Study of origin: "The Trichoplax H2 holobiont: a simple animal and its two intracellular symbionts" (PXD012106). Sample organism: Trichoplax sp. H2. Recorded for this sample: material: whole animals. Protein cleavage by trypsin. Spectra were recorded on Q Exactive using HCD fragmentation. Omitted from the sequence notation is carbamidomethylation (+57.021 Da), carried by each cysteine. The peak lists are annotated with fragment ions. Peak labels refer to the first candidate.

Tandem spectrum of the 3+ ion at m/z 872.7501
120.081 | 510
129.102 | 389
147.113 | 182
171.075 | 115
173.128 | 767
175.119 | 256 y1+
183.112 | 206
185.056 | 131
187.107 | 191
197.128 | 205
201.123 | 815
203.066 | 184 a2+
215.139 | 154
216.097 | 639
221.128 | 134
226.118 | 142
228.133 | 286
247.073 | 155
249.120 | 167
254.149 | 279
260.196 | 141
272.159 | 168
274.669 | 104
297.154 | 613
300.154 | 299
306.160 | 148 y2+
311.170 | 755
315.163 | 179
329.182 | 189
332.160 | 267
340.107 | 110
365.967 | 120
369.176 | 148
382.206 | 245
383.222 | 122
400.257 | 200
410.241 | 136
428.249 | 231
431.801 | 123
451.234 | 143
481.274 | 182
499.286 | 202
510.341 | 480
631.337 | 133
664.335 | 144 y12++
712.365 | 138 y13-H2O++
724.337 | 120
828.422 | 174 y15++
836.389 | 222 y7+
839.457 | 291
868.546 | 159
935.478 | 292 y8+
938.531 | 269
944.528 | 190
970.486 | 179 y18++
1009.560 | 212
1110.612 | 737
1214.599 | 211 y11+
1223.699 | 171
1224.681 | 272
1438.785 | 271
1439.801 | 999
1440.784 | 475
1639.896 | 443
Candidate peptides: {"DDMDSLANVLTNIAAHVLSNSEMR": 0.90}
Modified residues: none
Calculated monoisotopic mass: 2615.2320 Da
Cleavages seen: 8 of 23
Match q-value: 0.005
Protein: Presequence protease, mitochondrial (TRIADDRAFT_25744, B3RYN5)
Order taken from the database: D1-L6, A7-V9, L10-N12, A14-H16, L18-E22
Apparently also in the isolation window: AGVSLADIFTTVSQITAVEAEHLLK, charge 3, m/z 871.81; its peaks: y1+ 147.113, b3+ 228.133, y2+ 260.196, b4+ 315.163, b5+ 428.249, b6+ 499.286, y4+ 510.341, y7+ 839.457, y8+ 938.531, y9+ 1009.560, y10+ 1110.612, y11+ 1223.699, y13+ 1438.785